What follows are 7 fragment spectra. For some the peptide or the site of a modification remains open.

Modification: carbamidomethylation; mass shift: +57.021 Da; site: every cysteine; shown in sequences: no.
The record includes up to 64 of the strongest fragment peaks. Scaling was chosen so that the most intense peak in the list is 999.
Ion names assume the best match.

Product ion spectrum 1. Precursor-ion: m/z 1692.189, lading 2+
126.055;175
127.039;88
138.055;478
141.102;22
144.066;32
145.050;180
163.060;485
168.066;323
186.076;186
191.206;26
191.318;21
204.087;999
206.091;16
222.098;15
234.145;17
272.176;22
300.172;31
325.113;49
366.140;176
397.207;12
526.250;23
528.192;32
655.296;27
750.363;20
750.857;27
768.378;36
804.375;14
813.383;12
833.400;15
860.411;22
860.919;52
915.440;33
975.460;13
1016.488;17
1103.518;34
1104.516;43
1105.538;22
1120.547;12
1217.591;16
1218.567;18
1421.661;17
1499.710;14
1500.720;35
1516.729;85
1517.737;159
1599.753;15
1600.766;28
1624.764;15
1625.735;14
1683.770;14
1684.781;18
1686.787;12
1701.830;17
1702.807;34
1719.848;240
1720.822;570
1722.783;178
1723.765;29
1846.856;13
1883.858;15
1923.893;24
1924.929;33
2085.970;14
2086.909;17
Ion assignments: {"234.145": "y2", "397.207": "y3", "526.250": "y4", "655.296": "y5", "768.378": "y6", "915.440": "y7", "1016.488": "y8", "1103.518": "y9", "1217.591": "y10", "300.172": "b2", "1120.547": "b9", "272.176": "a2", "138.055": "HexNAc fragment oxonium", "144.066": "HexNAc fragment oxonium", "168.066": "HexNAc-2H2O oxonium", "186.076": "HexNAc-H2O oxonium", "204.087": "HexNAc oxonium", "366.140": "HexHexNAc oxonium", "528.192": "Hex2HexNAc oxonium", "860.411": "Y1 2+", "1516.729": "Y0", "860.919": "Y1 2+ isotope", "1104.516": "y9 isotope", "1517.737": "Y0 isotope"}
Assignment: LWN[Glycan:HexNAc2Hex9]STFLEEYSK at M+2 (prob. 90%)
PTMs: an N-glycan of composition HexNAc2Hex9 on N3; Molecular formula: C141H217N17O77

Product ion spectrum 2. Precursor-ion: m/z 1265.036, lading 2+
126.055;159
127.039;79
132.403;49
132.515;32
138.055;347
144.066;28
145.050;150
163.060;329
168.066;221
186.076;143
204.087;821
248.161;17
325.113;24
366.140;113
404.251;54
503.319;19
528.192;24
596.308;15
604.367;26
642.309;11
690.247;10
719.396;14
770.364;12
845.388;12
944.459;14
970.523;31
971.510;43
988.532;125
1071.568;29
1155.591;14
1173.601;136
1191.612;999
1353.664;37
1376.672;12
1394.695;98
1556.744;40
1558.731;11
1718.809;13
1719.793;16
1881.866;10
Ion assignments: nothing assigned
Assignment: no confident match

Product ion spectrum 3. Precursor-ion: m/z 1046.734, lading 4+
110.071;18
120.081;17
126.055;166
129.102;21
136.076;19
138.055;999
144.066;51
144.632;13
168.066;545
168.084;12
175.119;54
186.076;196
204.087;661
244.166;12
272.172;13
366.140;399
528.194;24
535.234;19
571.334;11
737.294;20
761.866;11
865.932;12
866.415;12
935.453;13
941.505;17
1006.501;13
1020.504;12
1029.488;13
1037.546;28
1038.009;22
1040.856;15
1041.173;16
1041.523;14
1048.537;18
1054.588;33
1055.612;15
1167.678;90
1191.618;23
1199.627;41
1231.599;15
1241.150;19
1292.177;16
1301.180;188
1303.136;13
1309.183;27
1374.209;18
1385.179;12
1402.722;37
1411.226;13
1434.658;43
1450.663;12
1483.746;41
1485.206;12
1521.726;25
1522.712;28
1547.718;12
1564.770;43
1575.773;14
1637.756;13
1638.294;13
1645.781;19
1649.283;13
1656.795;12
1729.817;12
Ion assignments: {"175.119": "y1", "535.234": "y4", "737.294": "y6", "571.334": "b5", "941.505": "b8", "1054.588": "b9", "1167.678": "b10", "1037.546": "b9-NH3", "138.055": "HexNAc fragment oxonium", "144.066": "HexNAc fragment oxonium", "168.066": "HexNAc-2H2O oxonium", "186.076": "HexNAc-H2O oxonium", "204.087": "HexNAc oxonium", "366.140": "HexHexNAc oxonium", "528.194": "Hex2HexNAc oxonium", "935.453": "Y2 3+", "1199.627": "Y0 2+", "1301.180": "Y1 2+", "1402.722": "Y2 2+", "1483.746": "Y3 2+", "1564.770": "Y4 2+", "1645.781": "Y5 2+"}
Assignment: KIESINQQLLPLGNISDNMDR plus an N-glycan near 1785 Da; its composition is open, taking the precursor as the M+1 isotope peak (prob. 90%)

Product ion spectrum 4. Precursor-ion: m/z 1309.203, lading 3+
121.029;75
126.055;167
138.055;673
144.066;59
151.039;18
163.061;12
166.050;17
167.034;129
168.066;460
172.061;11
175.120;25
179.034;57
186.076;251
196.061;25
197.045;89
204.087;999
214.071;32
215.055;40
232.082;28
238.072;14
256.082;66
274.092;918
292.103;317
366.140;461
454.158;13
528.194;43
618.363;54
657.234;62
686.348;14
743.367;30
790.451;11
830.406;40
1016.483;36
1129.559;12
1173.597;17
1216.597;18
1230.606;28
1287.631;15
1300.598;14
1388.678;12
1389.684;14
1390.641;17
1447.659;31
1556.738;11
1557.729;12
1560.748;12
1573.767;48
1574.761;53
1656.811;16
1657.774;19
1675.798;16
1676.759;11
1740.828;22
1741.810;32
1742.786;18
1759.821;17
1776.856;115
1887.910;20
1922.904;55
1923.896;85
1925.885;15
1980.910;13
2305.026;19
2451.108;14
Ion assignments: {"175.120": "y1", "686.348": "y6", "743.367": "y7", "830.406": "y8", "1016.483": "y9", "1129.559": "y10", "1216.597": "y11", "1287.631": "y12", "1388.678": "y13", "138.055": "HexNAc fragment oxonium", "144.066": "HexNAc fragment oxonium", "168.066": "HexNAc-2H2O oxonium", "186.076": "HexNAc-H2O oxonium", "204.087": "HexNAc oxonium", "274.092": "NeuAc-H2O oxonium", "292.103": "NeuAc oxonium", "366.140": "HexHexNAc oxonium", "528.194": "Hex2HexNAc oxonium", "657.234": "HexHexNAcNeuAc oxonium", "1573.767": "Y0", "1776.856": "Y1", "1922.904": "Y1+Fuc", "1389.684": "y13 isotope", "1574.761": "Y0 isotope", "1923.896": "Y1+Fuc isotope"}
Assignment: N[Glycan:HexNAc4Hex5Fuc1NeuAc2]ATASLWSGPGLEDR at M+1 (prob. 90%)
PTMs: an N-glycan of composition HexNAc4Hex5Fuc1NeuAc2 on N1; Molecular formula: C157H250N26O89

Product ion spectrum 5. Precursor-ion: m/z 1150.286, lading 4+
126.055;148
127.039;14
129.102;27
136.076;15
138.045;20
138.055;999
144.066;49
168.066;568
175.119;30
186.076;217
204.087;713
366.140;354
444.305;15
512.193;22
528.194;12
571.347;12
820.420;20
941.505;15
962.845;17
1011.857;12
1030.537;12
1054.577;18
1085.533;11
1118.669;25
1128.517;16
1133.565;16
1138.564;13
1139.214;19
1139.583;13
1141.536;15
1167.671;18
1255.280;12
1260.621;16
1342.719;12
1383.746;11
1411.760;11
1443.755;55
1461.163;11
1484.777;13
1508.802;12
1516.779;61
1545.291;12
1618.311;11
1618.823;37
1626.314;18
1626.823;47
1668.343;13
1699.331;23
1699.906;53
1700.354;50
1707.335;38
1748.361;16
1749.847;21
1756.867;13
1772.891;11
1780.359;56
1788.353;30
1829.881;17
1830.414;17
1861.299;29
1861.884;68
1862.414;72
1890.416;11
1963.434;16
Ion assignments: {"175.119": "y1", "444.305": "y3", "820.420": "y6", "1516.779": "y13", "571.347": "b5", "941.505": "b8", "1054.577": "b9", "1167.671": "b10", "138.055": "HexNAc fragment oxonium", "144.066": "HexNAc fragment oxonium", "168.066": "HexNAc-2H2O oxonium", "186.076": "HexNAc-H2O oxonium", "204.087": "HexNAc oxonium", "366.140": "HexHexNAc oxonium", "512.193": "HexHexNAcFuc oxonium", "528.194": "Hex2HexNAc oxonium", "962.845": "Y1 3+", "1030.537": "Y2 3+", "1138.564": "Y4 3+", "1443.755": "Y1 2+", "1545.291": "Y2 2+", "1618.311": "Y2+Fuc 2+", "1626.314": "Y3 2+", "1707.335": "Y4 2+", "1788.353": "Y5 2+", "1618.823": "Y2+Fuc 2+ isotope", "1626.823": "Y3 2+ isotope"}
Assignment: KIESINQQLLPLGNISDNM[Oxidation]DRIR with an N-glycan of about 1915 Da, composition not settled (prob. 90%)

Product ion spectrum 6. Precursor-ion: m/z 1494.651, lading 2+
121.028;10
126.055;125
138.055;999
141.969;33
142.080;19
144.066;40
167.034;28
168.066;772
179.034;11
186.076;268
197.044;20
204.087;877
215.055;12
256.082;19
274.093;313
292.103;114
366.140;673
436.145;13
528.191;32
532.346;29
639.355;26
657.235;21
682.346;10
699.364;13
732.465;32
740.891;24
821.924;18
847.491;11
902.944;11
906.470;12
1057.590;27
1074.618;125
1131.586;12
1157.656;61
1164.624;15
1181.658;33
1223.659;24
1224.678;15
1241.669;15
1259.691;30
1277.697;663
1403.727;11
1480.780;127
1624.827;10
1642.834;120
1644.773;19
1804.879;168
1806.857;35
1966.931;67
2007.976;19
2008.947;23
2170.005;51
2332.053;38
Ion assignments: {"532.346": "y5", "732.465": "y7", "847.491": "y8", "699.364": "b7", "682.346": "b7-NH3", "138.055": "HexNAc fragment oxonium", "144.066": "HexNAc fragment oxonium", "168.066": "HexNAc-2H2O oxonium", "186.076": "HexNAc-H2O oxonium", "204.087": "HexNAc oxonium", "274.093": "NeuAc-H2O oxonium", "292.103": "NeuAc oxonium", "366.140": "HexHexNAc oxonium", "528.191": "Hex2HexNAc oxonium", "639.355": "Y1 2+", "657.235": "HexHexNAcNeuAc oxonium", "740.891": "Y2 2+", "821.924": "Y3 2+", "902.944": "Y4 2+", "1074.618": "Y0", "1277.697": "Y1", "1480.780": "Y2", "1642.834": "Y3", "1804.879": "Y4", "1966.931": "Y5"}
Assignment: LN[Glycan:HexNAc4Hex5NeuAc1]DTVGVTKK (prob. 90%)
PTMs: an N-glycan of composition HexNAc4Hex5NeuAc1 on N2; Molecular formula: C119H202N18O69

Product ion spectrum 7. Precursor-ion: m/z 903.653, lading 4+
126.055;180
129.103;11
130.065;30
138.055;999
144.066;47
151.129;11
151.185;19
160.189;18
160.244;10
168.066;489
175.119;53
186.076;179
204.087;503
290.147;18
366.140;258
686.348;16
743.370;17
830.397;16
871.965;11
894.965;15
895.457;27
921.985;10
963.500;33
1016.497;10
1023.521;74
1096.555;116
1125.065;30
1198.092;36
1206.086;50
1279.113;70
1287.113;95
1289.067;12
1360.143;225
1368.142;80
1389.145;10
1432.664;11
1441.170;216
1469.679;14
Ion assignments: {"175.119": "y1", "290.147": "y2", "686.348": "y6", "743.370": "y7", "830.397": "y8", "138.055": "HexNAc fragment oxonium", "144.066": "HexNAc fragment oxonium", "168.066": "HexNAc-2H2O oxonium", "186.076": "HexNAc-H2O oxonium", "204.087": "HexNAc oxonium", "366.140": "HexHexNAc oxonium", "921.985": "Y0 2+", "1023.521": "Y1 2+", "1096.555": "Y1+Fuc 2+", "1125.065": "Y2 2+", "1198.092": "Y2+Fuc 2+", "1206.086": "Y3 2+", "1287.113": "Y4 2+", "1368.142": "Y5 2+"}
Assignment: LRN[Glycan:HexNAc4Hex5Fuc1]ATASLWSGPGLEDR (prob. 90%)
PTMs: an N-glycan of composition HexNAc4Hex5Fuc1 on N3; Molecular formula: C147H239N29O75

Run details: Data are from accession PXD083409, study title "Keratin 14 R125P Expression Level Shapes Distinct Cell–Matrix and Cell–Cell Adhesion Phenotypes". Origin (species): Homo sapiens. Digested with trypsin. Instrument: Q Exactive HF.